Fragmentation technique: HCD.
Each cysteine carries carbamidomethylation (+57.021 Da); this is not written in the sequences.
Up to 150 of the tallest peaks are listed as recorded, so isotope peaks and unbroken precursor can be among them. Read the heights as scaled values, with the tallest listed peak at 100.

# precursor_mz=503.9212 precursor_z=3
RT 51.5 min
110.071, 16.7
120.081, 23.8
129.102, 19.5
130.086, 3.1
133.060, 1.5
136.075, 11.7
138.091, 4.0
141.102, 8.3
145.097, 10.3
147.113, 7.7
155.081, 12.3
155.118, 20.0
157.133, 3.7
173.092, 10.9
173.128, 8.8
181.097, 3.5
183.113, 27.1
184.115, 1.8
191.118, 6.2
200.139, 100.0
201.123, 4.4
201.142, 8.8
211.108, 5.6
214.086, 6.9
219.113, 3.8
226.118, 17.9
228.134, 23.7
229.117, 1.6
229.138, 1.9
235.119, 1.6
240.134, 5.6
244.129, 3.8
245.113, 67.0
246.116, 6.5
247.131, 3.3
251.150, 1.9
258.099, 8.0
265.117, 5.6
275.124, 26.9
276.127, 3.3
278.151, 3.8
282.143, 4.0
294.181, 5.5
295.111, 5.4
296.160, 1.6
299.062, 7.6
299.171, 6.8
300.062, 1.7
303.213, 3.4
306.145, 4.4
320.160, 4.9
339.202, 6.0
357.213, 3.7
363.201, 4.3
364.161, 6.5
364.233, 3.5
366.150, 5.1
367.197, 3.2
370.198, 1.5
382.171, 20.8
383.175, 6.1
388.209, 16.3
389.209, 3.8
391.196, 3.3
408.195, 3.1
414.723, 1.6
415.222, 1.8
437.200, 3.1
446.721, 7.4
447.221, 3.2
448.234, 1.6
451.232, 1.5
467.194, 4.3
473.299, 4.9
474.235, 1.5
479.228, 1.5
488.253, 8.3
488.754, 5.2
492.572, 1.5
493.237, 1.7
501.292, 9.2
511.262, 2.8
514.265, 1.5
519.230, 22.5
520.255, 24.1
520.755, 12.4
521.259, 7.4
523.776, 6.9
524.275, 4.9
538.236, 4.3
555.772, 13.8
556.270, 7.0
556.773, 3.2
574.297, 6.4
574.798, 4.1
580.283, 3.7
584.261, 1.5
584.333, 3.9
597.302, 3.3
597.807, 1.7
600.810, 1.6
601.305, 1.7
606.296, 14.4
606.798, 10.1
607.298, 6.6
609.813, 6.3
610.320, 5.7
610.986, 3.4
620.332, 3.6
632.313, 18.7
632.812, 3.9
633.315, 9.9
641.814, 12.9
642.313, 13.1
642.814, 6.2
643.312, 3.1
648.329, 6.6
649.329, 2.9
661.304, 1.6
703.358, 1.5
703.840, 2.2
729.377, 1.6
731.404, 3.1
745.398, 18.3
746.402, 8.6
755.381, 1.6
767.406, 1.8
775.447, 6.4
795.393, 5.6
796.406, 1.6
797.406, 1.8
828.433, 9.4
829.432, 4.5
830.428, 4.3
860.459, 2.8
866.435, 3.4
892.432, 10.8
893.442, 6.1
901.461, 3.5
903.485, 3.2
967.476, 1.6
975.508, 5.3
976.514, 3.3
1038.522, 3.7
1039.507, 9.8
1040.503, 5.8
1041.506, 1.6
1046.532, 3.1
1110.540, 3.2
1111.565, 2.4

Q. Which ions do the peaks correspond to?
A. 200.139 a2; 245.113 y2; 275.124 internal-HH; 520.255 y8^2; 120.081 Imm-F; 228.134 b2; 519.230 y4; 382.171 y3; 632.313 y5; 745.398 y6; 226.118 internal-ATA-H2O; 110.071 Imm-H; 388.209 internal-IHH; 606.296 y10^2; 555.772 y9^2; 642.313 y11^2 M+1; 641.814 y11^2; 520.755 y8^2 M+1; 155.081 internal-AT-H2O; 173.092 internal-AT; 892.432 y7; 145.097 internal-AT-CO; 606.798 y10^2 M+1; 633.315 y5 M+1; 1039.507 y8; 828.433 y7-CH4SO; 501.292 internal-IIHH; 201.142 a2 M+1; 746.402 y6 M+1; 488.253 y8-CH4SO^2; 521.259 y8^2 M+2; 446.721 y7^2; 556.270 y9^2 M+1; 523.776 y9-CH4SO^2; 299.171 b3; 607.298 y10^2 M+2; 364.161 y3-H2O; 246.116 y2 M+1; 574.297 y10-CH4SO^2; 609.813 y11-CH4SO^2; 191.118 internal-AF-CO; 642.814 y11^2 M+2; 383.175 y3 M+1; 893.442 y7 M+1; 1040.503 y8 M+1; 610.320 y11-CH4SO^2 M+1; 211.108 b2-NH3; 295.111 internal-FM[Oxidation]; 975.508 y8-CH4SO; 488.754 y8-CH4SO^2 M+1; 366.150 internal-AFM[Oxidation]; 524.275 y9-CH4SO^2 M+1; 320.160 internal-TAF; 829.432 y7-CH4SO M+1; 830.428 y7-CH4SO M+2; 467.194 internal-TAFM[Oxidation]; 574.798 y10-CH4SO^2 M+1; 282.143 b3-NH3; 244.129 internal-ATA; 389.209 internal-IHH M+1; 219.113 internal-AF; 357.213 internal-LATA; 364.233 internal-IIH; 276.127 internal-HH M+1; 391.196 internal-ATAF; 247.131 internal-HH-CO; 976.514 y8-CH4SO M+1; 556.773 y9^2 M+2; 447.221 y7^2 M+1; 1110.540 y9; 643.312 y11^2 M+3; 408.195 internal-FM[Oxidation]I; 1111.565 b10-NH3; 251.150 internal-IH; 229.138 b2 M+1; 414.723 y7-CH4SO^2; 1041.506 y8 M+2; 235.119 internal-HP; 755.381 parent^2; 479.228 internal-AFM[Oxidation]I

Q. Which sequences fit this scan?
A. NLATAFM[Oxidation]IIHHPE (0.99)